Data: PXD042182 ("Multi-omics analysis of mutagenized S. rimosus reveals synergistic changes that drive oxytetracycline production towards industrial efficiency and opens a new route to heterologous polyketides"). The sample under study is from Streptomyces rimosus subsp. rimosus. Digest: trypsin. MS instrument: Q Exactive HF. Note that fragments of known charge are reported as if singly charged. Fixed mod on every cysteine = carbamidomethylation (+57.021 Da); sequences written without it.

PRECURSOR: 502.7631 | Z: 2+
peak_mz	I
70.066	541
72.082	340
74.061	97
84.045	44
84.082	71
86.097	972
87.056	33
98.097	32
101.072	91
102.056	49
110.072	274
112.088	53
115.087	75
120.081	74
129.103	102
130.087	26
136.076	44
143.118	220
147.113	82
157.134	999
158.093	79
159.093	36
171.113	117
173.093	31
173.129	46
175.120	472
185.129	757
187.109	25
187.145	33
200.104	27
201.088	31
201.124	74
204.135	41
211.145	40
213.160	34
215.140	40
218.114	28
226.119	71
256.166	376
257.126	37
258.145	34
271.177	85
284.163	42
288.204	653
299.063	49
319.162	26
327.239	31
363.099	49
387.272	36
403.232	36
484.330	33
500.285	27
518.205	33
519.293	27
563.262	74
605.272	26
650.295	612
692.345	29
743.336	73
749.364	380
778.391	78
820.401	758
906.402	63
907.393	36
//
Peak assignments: 175.120 (y1 +R) | 288.204 (y2 +I) | 403.232 (y3 +D) | 563.262 (y4 +C) | 650.295 (y5 +S) | 749.364 (y6 +V) | 820.401 (y7 +A) | 185.129 (b2 +AL) | 256.166 (b3 +A) | 158.093 (y1-NH3) | 271.177 (y2-NH3) | 157.134 (a2) | 143.118 (internal-AV-CO) | 171.113 (internal-AV) | 187.109 (internal-VS) | 258.145 (internal-AVS) | 363.099 (internal-SCD) | 72.082 (V immonium) | 86.097 (L/I immonium) | 112.088 (R-NH3 immonium)
ID: ALAVSCDIR (0.99)
Modified residues: only the fixed ones | Molecular formula: C41H73N13O14S | Error: -0.4 ppm | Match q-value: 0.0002 | Protein: Oxidoreductase YghA (yghA, A0ABY3ZC41) | Residues: 104-112 | Protein's organism: Streptomyces rimosus | Stretches of unproven order: A1-L2